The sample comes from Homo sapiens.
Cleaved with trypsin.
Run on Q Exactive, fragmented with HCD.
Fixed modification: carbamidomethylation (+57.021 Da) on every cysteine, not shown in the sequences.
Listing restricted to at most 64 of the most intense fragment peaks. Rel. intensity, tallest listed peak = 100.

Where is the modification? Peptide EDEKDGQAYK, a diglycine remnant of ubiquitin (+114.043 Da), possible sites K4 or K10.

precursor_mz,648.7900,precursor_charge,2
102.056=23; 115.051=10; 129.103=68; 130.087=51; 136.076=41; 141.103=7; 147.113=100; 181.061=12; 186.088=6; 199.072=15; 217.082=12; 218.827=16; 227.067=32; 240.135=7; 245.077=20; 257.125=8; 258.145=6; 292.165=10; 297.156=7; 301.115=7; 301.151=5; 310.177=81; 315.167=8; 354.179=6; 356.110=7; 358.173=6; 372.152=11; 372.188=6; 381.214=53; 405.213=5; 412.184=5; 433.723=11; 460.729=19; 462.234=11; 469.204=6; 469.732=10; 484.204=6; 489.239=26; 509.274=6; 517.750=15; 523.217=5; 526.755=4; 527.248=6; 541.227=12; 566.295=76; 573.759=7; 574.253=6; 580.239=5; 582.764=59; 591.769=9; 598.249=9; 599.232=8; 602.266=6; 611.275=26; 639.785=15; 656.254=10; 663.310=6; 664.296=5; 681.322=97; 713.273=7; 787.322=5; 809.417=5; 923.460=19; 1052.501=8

The modification is on K4: EDEK[GG]DGQAYK. The assignment to K4 agrees with y1 at 147.113, y2 at 310.177 and y6 at 681.322, while the assignment to K10 does not.

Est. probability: 0.99
What each peak is:
147.113	y1
310.177	y2
381.214	y3
509.274	y4
566.295	y5
681.322	y6
923.460	y7
462.234	y7²⁺
1052.501	y8
526.755	y8²⁺
245.077	b2
129.103	y1-H2O
130.087	y1-NH3
292.165	y2-H2O
663.310	y6-H2O
664.296	y6-NH3
517.750	y8-H2O²⁺
227.067	b2-H2O
356.110	b3-H2O
598.249	b4-H2O
599.232	b4-NH3
713.273	b5-H2O
102.056	a1
217.082	a2
639.785	precursor-H2O²⁺
186.088	internal-GQ
257.125	internal-GQA
301.115	internal-DGQ
354.179	internal-EK[GG]-H2O
358.173	internal-K[GG]D
372.152	internal-DGQA
372.188	internal-EK[GG]
136.076	immonium Y